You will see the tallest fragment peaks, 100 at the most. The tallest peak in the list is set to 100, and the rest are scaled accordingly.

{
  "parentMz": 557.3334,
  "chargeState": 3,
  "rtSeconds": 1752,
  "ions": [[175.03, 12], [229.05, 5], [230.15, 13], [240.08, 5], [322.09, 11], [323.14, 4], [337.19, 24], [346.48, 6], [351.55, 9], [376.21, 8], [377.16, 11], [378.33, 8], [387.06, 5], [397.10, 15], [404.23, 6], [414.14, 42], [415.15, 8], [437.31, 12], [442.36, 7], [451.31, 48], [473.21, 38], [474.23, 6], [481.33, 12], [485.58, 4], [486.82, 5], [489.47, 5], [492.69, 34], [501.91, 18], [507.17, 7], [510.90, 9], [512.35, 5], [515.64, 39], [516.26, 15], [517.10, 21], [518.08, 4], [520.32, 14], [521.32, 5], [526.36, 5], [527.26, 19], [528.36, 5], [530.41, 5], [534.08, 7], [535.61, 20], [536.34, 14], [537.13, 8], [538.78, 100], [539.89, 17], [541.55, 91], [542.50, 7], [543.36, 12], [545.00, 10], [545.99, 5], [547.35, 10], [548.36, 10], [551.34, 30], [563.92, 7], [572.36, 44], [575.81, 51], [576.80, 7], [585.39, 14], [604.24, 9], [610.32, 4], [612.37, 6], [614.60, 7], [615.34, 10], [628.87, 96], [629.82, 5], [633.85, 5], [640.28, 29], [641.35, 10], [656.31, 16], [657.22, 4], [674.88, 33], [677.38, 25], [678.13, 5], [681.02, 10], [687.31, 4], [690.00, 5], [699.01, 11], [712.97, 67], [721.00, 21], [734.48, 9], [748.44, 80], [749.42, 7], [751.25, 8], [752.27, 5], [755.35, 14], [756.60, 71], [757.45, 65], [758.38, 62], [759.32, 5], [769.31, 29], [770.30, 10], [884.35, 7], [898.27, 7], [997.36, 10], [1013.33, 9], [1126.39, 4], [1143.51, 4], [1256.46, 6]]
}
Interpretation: (+229.16)-SSIRVEEIIPAAR
Assignment confidence: 99%
Other contenders: none in contention
Theoretical neutral mass: 1668.9726 Da; Error: +3.5 ppm; From protein: Ubiquitin carboxyl-terminal hydrolase 24 (USP24, Q9UPU5); Location: 1304-1316; Residues whose order the peaks leave open: S1-S2, V5-E6, P10-A11
Peak assignments: y(1) at 175.03, y(2)-NH3 at 229.05, b(4) 2+ at 337.19, a(2) or y(7)-H2O 2+ at 376.21, y(4)-NH3 at 397.10, b(2) at 404.23, y(4) at 414.14, y(4) isotope at 415.15, b(6) 2+ at 451.31, b(7) 2+ at 515.64, b(3) at 517.10, b(3) isotope at 518.08, y(5) at 527.26, y(5) isotope at 528.36, prec-H2O 3+ at 551.34, b(8) 2+ at 572.36, b(9) 2+ at 628.87, y(11) 2+ at 633.85, y(6) at 640.28, y(6) isotope at 641.35, b(4)-NH3 at 656.31, b(4)-NH3 isotope at 657.22, y(12) 2+ or b(10) 2+ at 677.38, b(11) 2+ at 712.97, b(12) 2+ at 748.44, b(5)-NH3 at 755.35, y(7) at 769.31, y(7) isotope at 770.30, b(6)-NH3 at 884.35, y(9) at 997.36, b(8) at 1143.51

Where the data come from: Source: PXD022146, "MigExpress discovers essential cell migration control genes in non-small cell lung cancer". Organism(s): Homo sapiens. Sample details: material: cultured cells (cell lysate); medium: RPMI with 10% FBS. Peptides were generated by digestion with trypsin. Precursors were fragmented using CID; instrument: Orbitrap Fusion Lumos. Low-resolution MS/MS; allow 0.5 m/z on fragment masses.